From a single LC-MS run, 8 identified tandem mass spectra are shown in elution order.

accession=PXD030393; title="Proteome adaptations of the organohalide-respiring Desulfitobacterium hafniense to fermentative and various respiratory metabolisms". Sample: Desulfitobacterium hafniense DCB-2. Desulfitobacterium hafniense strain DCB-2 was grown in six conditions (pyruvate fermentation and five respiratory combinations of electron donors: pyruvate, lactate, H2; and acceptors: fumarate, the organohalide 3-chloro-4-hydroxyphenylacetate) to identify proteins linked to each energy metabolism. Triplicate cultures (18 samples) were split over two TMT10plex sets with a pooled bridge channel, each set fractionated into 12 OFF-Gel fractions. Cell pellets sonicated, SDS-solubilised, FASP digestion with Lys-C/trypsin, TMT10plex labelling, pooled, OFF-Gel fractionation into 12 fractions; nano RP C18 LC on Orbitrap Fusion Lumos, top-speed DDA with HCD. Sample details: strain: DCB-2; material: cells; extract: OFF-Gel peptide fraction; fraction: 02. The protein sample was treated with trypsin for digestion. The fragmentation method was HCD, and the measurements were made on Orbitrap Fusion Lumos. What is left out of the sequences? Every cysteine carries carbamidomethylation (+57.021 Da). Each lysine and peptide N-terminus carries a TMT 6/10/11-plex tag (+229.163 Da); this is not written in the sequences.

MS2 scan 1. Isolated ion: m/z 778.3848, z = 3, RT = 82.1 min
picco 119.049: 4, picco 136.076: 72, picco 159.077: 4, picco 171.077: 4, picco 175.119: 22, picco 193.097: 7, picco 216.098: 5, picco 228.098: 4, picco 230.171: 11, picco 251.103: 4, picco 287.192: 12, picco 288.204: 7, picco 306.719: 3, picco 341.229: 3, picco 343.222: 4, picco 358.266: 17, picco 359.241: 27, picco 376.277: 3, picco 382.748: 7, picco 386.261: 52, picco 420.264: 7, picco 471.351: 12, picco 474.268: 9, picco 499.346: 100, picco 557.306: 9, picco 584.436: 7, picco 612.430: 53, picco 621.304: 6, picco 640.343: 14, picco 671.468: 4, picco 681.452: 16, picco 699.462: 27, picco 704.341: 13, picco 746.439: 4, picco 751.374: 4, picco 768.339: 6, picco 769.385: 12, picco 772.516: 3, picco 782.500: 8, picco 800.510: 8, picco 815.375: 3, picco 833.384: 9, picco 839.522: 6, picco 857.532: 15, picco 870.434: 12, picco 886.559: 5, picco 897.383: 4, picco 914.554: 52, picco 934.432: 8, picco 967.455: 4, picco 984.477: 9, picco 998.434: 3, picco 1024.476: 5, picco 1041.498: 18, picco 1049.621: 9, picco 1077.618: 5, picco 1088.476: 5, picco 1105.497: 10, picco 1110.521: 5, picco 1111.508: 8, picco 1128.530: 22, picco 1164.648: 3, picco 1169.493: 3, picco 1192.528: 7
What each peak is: 499.346 [b3] | 136.076 [Y immonium] | 612.430 [b4] | 914.554 [b8] | 386.261 [b2] | 359.241 [y3] | 699.462 [b5] | 175.119 [y1] | 358.266 [a2] | 681.452 [b5-H2O] | 857.532 [b7] | 704.341 [y6-CH4SO] | 471.351 [a3] | 287.192 [b1] | 230.171 [tag ion] | 1105.497 [y10-CH4SO] | 833.384 [y7-CH4SO] | 1049.621 [a9] | 557.306 [y5-CH4SO] | 474.268 [y4] | 934.432 [y8-CH4SO] | 782.500 [b6-H2O] | 800.510 [b6] | 288.204 [y2] | 584.436 [a4] | 1192.528 [y11-CH4SO] | 768.339 [y6] | 621.304 [y5] | 839.522 [b7-H2O] | 886.559 [a8] | 1077.618 [b9] | 216.098 [int NT] | 671.468 [a5] | 897.383 [y7] | 251.103 [int YS] | 159.077 [int TG] | 341.229 [y3-H2O] | 1164.648 [b10] | 1169.493 [y10] | 998.434 [y8] | 772.516 [a6]
Likeliest peptide: GVIISTGGYSGNTEM(ox)M(ox)DALR, probability 99%
Modified residues: oxidation on M15 and oxidation on M16
Error: +3.6 ppm
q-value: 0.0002
Protein: Fumarate reductase/succinate dehydrogenase flavoprotein domain protein (Dhaf_1103, B8FZT9)
Protein's organism: Desulfitobacterium hafniense
Precursor neutral mass: 2332.133 Da
Order not shown by the fragments: G11-N12

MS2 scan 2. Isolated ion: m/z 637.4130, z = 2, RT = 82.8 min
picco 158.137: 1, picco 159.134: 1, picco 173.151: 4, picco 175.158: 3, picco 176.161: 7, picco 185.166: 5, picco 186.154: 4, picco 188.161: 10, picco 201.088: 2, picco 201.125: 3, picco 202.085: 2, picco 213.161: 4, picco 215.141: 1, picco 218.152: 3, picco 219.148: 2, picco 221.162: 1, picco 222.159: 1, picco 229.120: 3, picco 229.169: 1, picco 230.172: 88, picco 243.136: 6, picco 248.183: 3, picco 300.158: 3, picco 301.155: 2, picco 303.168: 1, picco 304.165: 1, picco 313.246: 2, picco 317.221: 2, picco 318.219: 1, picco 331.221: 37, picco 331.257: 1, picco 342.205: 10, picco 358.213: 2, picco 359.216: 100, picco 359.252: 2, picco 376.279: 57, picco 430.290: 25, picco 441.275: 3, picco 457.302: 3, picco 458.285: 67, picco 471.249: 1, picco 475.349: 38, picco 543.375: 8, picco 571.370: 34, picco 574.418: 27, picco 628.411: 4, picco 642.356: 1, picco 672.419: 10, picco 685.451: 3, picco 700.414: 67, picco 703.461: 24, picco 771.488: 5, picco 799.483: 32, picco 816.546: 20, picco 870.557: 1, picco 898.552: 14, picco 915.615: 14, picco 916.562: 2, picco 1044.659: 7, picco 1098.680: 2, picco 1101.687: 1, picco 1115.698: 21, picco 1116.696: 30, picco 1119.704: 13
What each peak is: 359.216 [b1] | 230.172 [tag ion] | 700.414 [b4] | 458.285 [b2] | 376.279 [y1] | 475.349 [y2] | 331.221 [a1] | 571.370 [b3] | 799.483 [b5] | 574.418 [y3] | 430.290 [a2] | 703.461 [y4] | 816.546 [y5] | 898.552 [b6] | 915.615 [y6] | 342.205 [int VIE] | 672.419 [a4] | 543.375 [a3] | 243.136 [int IE] | 771.488 [a5] | 185.166 [int VI-CO] | 213.161 [int VI] | 628.411 [parent-H2O(2+)] | 685.451 [y4-H2O] | 441.275 [int VIEV] | 229.120 [int EV] | 201.125 [int EV-CO] | 359.252 [y1-NH3] | 870.557 [a6] | 215.141 [int IE-CO]
Likeliest peptide: EVIEVVK, probability 99%
Modified residues: only the fixed ones
Error: +4.4 ppm
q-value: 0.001
Protein: Orotate phosphoribosyltransferase (pyrE, B8FT06)
Protein's organism: Desulfitobacterium hafniense
Precursor neutral mass: 1272.811 Da
Order not shown by the fragments: none

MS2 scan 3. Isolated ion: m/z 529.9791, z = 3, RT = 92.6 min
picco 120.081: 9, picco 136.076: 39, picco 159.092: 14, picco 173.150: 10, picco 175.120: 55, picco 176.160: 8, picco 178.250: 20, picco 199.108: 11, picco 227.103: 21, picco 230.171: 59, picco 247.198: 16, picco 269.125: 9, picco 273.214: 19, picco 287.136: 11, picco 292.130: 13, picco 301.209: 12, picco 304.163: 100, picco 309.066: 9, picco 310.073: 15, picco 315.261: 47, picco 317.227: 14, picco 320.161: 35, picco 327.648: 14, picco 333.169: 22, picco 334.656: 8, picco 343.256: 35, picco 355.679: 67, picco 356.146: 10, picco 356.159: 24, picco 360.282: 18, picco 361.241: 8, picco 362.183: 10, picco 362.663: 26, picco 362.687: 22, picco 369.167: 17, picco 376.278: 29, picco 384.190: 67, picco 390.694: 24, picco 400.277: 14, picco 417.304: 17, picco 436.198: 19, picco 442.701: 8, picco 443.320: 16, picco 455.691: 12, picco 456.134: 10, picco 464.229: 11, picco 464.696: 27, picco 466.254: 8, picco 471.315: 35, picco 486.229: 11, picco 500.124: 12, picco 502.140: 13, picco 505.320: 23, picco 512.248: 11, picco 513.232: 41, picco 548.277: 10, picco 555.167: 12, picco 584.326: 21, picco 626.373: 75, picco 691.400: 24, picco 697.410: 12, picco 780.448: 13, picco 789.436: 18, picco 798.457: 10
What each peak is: 230.171 [tag ion] | 376.278 [y1] | 691.400 [y3] | 505.320 [y2] | 584.326 [b4] | 273.214 [a1] | 159.092 [W immonium] | 780.448 [b6-H2O] | 301.209 [b1] | 697.410 [b5] | 798.457 [b6]
Likeliest peptide: APEGLTVWEK, probability 90%
Modified residues: only the fixed ones
Error: +5.1 ppm
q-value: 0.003
Protein: VanW family protein (Dhaf_3060, B8G022)
Protein's organism: Desulfitobacterium hafniense
Precursor neutral mass: 1586.915 Da
Order not shown by the fragments: P2-G4

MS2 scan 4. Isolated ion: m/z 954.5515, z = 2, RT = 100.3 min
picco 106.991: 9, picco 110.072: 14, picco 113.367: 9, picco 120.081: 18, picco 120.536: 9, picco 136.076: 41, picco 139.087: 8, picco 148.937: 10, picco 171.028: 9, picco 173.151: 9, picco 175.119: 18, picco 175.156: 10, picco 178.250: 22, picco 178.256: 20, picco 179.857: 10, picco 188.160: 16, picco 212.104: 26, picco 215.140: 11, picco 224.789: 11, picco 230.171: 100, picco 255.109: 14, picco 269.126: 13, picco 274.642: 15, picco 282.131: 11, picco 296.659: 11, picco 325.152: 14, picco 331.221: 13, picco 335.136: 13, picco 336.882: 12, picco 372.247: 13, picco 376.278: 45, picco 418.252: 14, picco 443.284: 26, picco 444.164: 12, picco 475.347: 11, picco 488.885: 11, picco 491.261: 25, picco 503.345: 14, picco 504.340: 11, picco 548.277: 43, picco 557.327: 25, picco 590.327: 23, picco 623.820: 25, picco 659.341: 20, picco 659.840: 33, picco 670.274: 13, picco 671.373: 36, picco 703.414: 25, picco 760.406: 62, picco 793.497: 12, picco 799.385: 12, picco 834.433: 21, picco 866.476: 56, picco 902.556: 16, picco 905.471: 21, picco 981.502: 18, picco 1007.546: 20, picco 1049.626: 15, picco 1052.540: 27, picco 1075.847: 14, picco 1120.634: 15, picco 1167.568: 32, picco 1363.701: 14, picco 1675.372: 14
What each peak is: 230.171 [tag ion] | 760.406 [b5] | 376.278 [y1] | 120.081 [F immonium] | 902.556 [y6] | 1049.626 [y7] | 418.252 [b2] | 503.345 [a3] | 331.221 [b1] | 475.347 [y2]
Likeliest peptide: TSLNDVFIENAVK, probability 99%
Modified residues: only the fixed ones
Error: +6.0 ppm
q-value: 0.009
Protein: Uncharacterized protein (Dhaf_3302, B8G2H0)
Protein's organism: Desulfitobacterium hafniense
Precursor neutral mass: 1907.088 Da
Order not shown by the fragments: L3-D5, I8-A11

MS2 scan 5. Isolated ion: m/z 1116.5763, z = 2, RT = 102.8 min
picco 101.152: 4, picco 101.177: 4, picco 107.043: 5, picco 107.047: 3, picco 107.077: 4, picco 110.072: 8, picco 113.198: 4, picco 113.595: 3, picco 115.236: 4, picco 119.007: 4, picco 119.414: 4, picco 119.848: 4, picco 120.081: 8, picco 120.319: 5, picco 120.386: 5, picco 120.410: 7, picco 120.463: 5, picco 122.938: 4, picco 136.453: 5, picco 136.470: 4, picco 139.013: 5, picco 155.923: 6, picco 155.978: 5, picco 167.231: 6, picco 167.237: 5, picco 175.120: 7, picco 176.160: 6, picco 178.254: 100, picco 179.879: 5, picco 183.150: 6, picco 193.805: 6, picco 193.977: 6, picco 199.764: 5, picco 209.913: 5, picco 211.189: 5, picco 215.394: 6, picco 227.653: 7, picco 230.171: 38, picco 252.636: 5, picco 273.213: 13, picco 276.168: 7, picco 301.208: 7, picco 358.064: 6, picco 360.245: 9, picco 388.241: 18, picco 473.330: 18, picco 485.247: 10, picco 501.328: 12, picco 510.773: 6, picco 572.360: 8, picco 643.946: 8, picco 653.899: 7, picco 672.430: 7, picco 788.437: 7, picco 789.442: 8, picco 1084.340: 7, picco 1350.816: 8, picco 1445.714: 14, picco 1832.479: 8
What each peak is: 230.171 [tag ion] | 473.330 [a3] | 388.241 [b2] | 273.213 [a1] | 501.328 [b3] | 360.245 [a2] | 572.360 [b4] | 120.081 [F immonium] | 788.437 [b6] | 276.168 [y2] | 175.120 [y1] | 301.208 [b1]
Likeliest peptide: ASLATDSFLSAASFQETTR, probability 90%
Modified residues: only the fixed ones
Error: +4.8 ppm
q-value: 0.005
Protein: DNA-directed RNA polymerase subunit beta' (rpoC, Q250N9)
Protein's organism: Desulfitobacterium hafniense
Precursor neutral mass: 2231.138 Da
Order not shown by the fragments: T5-D6, S7-T17

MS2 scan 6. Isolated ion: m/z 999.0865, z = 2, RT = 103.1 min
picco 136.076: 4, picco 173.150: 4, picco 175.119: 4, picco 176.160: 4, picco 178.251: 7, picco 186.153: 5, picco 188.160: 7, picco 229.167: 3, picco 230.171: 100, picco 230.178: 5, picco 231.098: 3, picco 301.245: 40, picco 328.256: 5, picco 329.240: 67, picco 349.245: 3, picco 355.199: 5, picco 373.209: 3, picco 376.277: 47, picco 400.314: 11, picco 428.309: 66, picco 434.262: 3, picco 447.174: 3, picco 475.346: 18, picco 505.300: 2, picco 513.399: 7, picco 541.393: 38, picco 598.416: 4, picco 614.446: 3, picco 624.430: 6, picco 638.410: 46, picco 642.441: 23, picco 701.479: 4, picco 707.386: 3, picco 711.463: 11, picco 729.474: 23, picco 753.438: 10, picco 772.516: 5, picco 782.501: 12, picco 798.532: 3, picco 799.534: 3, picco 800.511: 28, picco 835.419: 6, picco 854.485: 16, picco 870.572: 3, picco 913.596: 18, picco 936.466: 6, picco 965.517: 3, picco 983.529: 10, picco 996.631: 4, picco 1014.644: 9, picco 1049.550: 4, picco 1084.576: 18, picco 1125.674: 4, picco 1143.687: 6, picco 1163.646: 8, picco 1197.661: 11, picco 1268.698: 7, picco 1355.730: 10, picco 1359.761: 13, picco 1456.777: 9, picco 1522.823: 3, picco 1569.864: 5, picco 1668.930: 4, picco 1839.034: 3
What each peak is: 230.171 [tag ion] | 329.240 [b1] | 428.309 [b2] | 376.277 [y1] | 638.410 [y3] | 301.245 [a1] | 541.393 [b3] | 800.511 [b6] | 642.441 [b4] | 729.474 [b5] | 475.346 [y2] | 913.596 [b7] | 1084.576 [y7] | 854.485 [y5] | 1359.761 [b11] | 782.501 [b6-H2O] | 400.314 [a2] | 711.463 [b5-H2O] | 1197.661 [y8] | 753.438 [y4] | 983.529 [y6] | 1355.730 [y10] | 1456.777 [y11] | 1014.644 [b8] | 1268.698 [y9] | 513.399 [a3] | 624.430 [b4-H2O] | 1143.687 [b9] | 1569.864 [y12] | 772.516 [a6] | 1125.674 [b9-H2O] | 996.631 [b8-H2O] | 136.076 [Y immonium] | 701.479 [a5] | 1668.930 [y13] | 373.209 [int LTSA] | 614.446 [a4] | 231.098 [int TE] | 965.517 [y6-H2O] | 447.174 [int TETD] | 1522.823 [b12]
Likeliest peptide: VVLTSALTETDYVK, probability 99%
Modified residues: only the fixed ones
Error: +4.3 ppm
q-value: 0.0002
Protein: Stage 0 sporulation protein A homolog (Dhaf_4540, B8FWP3)
Protein's organism: Desulfitobacterium hafniense
Precursor neutral mass: 1996.158 Da
Order not shown by the fragments: none

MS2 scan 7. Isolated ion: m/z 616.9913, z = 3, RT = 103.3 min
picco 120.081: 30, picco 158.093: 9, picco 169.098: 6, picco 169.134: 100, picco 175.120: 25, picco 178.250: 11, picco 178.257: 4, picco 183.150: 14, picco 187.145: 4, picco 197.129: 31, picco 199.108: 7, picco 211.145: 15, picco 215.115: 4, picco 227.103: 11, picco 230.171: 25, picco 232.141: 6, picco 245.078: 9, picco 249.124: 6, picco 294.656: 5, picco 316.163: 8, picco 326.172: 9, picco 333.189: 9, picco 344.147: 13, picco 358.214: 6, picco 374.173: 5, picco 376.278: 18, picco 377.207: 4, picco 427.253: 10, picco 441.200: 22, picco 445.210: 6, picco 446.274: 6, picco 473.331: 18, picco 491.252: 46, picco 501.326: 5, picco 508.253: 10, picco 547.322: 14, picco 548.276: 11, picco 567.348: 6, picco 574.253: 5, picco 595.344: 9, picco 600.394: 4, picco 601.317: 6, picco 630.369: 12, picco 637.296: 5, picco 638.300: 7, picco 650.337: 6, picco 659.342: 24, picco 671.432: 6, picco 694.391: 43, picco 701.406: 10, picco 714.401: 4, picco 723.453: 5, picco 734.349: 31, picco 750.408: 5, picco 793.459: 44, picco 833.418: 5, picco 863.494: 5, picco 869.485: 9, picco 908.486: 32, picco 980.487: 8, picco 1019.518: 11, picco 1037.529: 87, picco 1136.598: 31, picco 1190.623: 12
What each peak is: 491.252 [b2] | 734.349 [y6] | 120.081 [F immonium] | 230.171 [tag ion] | 175.120 [y1] | 659.342 [b4] | 1190.623 [y10] | 508.253 [y4] | 427.253 [b2-CH4SO] | 326.172 [int VPE] | 595.344 [b4-CH4SO] | 869.485 [b6] | 158.093 [y1-NH3] | 980.487 [y8] | 358.214 [int PLF] | 445.210 [int PEFA] | 833.418 [y7] | 374.173 [int PEF] | 637.296 [y5] | 377.207 [b1]
Likeliest peptide: M(ox)NPAPLFVPEFADR, probability 99%
Modified residues: oxidation on M1
Error: +4.2 ppm
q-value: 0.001
Protein: 3-hydroxyacyl-CoA dehydrogenase NAD-binding (Dhaf_4532, B8FWN5)
Protein's organism: Desulfitobacterium hafniense
Precursor neutral mass: 1847.952 Da
Order not shown by the fragments: P3-A4, P5-L6, F11-D13

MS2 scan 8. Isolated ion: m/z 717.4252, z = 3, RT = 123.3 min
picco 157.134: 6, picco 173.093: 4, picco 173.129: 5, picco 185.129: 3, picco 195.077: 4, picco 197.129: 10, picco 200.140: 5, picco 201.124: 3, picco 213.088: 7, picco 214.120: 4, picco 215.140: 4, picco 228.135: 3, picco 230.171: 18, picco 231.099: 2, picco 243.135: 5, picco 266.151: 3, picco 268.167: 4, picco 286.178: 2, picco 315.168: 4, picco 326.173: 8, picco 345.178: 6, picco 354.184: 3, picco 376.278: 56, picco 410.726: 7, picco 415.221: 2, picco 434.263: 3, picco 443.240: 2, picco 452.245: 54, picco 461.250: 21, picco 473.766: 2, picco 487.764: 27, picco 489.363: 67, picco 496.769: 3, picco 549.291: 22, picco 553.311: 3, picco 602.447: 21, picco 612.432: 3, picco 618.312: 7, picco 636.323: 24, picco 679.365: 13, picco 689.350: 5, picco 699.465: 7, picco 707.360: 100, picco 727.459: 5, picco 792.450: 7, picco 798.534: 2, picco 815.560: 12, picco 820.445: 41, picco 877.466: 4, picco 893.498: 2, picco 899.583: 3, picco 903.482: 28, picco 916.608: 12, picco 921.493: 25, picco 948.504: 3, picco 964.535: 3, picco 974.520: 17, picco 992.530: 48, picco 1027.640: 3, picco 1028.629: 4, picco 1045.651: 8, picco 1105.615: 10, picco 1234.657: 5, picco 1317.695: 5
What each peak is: 707.360 [b5] | 489.363 [y2] | 376.278 [y1] | 992.530 [b8] | 820.445 [b6] | 903.482 [b7-H2O] | 921.493 [b7] | 636.323 [b4] | 549.291 [b3] | 602.447 [y3] | 230.171 [tag ion] | 974.520 [b8-H2O] | 679.365 [a5] | 815.560 [y5] | 916.608 [y6] | 1105.615 [b9] | 197.129 [int IT-H2O] | 1045.651 [y7] | 699.465 [y4-NH3] | 213.088 [int ET-H2O] | 618.312 [b4-H2O] | 792.450 [a6] | 157.134 [int AI-CO] | 689.350 [b5-H2O] | 173.129 [int TV-CO] | 243.135 [int IE] | 200.140 [int NL-CO] | 1317.695 [b11-H2O] | 1234.657 [b10] | 268.167 [int AIT-H2O] | 1028.629 [y7-NH3] | 214.120 [int VN] | 315.168 [int TVN] | 215.140 [int IT] | 173.093 [int TA] | 964.535 [a8] | 185.129 [int AI] | 228.135 [int NL] | 1027.640 [y7-H2O] | 899.583 [y6-NH3] | 201.124 [int TV] | 434.263 [b2] | 286.178 [int AIT] | 798.534 [y5-NH3] | 231.099 [int ET] | 893.498 [a7] | 415.221 [int TAIE]
Likeliest peptide: GFDSAITAIETVNLLK, probability 99%
Modified residues: only the fixed ones
Error: +6.4 ppm
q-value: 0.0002
Protein: 6,7-dimethyl-8-ribityllumazine synthase (ribH, B8FXB6)
Protein's organism: Desulfitobacterium hafniense
Precursor neutral mass: 2149.254 Da
Order not shown by the fragments: G1-F2, V12-N13